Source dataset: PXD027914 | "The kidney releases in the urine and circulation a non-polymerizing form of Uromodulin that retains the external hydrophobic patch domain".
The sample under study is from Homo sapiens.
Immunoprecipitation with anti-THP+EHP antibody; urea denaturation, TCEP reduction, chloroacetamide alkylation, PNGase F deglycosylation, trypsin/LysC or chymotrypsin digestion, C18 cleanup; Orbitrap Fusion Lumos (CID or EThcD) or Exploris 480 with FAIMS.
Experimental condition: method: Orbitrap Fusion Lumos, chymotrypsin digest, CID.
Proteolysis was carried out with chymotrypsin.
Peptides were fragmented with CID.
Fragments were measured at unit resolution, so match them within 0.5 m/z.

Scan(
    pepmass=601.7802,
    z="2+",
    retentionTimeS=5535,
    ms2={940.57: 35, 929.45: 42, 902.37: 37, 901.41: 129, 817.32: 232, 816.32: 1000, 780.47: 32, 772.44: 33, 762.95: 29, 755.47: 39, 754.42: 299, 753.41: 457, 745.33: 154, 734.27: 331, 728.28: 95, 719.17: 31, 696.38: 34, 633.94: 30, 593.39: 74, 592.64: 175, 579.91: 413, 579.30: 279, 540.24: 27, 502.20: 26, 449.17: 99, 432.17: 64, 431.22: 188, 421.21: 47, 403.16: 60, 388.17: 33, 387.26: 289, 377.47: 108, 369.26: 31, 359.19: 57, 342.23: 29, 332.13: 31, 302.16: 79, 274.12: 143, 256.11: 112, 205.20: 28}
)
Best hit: SSVLPGC[Carbamidomethyl]AEPW
Confidence: very high
Also possible: none
Formula: C53H79N13O17S
Theoretical neutral mass: 1201.5438 Da
Precursor error: +1.7 ppm
Matched intensity: 50%
Backbone bonds with an ion: 7 of 10
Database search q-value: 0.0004
Protein match: Immunoglobulin heavy constant alpha 1 (IGHA1, P01876)
Termini: one end was not made by the enzyme
Peak labels: [(816.32, "y7"), (387.26, "b4"), (817.32, "y7 iso1"), (431.22, "y3"), (592.64, "precursor-H2O^2+"), (274.12, "b3"), (901.41, "b9"), (256.11, "b3-H2O"), (302.16, "y2"), (432.17, "y3 iso1"), (359.19, "a4"), (929.45, "y8"), (902.37, "b9 iso1"), (772.44, "b8"), (388.17, "b4 iso1"), (719.17, "y6"), (369.26, "b4-H2O"), (205.20, "y1"), (502.20, "y4")]